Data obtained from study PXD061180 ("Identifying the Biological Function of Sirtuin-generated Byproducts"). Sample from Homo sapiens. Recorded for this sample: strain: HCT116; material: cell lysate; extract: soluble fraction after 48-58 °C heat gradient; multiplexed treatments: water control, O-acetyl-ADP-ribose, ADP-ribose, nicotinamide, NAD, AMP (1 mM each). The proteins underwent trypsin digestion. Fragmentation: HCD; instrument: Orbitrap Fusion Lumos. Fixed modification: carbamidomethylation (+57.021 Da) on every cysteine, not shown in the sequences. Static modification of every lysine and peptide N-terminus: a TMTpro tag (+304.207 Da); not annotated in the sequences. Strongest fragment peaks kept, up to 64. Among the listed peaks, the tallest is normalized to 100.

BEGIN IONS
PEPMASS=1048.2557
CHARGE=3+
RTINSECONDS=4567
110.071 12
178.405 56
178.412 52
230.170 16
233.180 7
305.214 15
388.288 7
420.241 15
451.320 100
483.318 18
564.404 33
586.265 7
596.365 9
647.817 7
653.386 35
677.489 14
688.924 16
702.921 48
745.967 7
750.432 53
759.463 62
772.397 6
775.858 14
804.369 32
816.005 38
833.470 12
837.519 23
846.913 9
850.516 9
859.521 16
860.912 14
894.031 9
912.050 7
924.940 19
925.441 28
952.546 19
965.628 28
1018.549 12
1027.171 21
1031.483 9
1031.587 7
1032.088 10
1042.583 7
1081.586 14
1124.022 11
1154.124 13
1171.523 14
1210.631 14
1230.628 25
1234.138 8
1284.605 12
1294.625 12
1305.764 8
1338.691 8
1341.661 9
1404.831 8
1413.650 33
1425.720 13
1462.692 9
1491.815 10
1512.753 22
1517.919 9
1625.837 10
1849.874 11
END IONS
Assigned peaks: 305.214 intact tag, 420.241 b1+, 451.320 y1+, 483.318 b3++, 564.404 y2+, 596.365 b5++, 653.386 b6++, 677.489 y3+, 702.921 b7++, 759.463 b8++, 816.005 b9++, 837.519 y4+, 850.516 b10-H2O++, 859.521 b10++, 894.031 b11-H2O++, 952.546 y5+, 965.628 b3+, 1031.587 b13++, 1032.088 b13++ iso1, 1042.583 parent-NH3+++, 1081.586 y6+, 1210.631 y7+, 1305.764 b6+, 1338.691 y8+, 1404.831 b7+, 1425.720 y9+, 1512.753 y10+, 1517.919 b8+, 1625.837 y11+
Sequence: DLKPENVLLSSQEEDCLIK - very strong
Chemical formula: C119[13C]21H235N27[15N]6O44S | Calculated mass: 3141.7413 Da | Precursor error: +1.3 ppm | Backbone bonds with an ion: 16 of 18 | Taxon: Homo sapiens | Observed mass: 3141.745 Da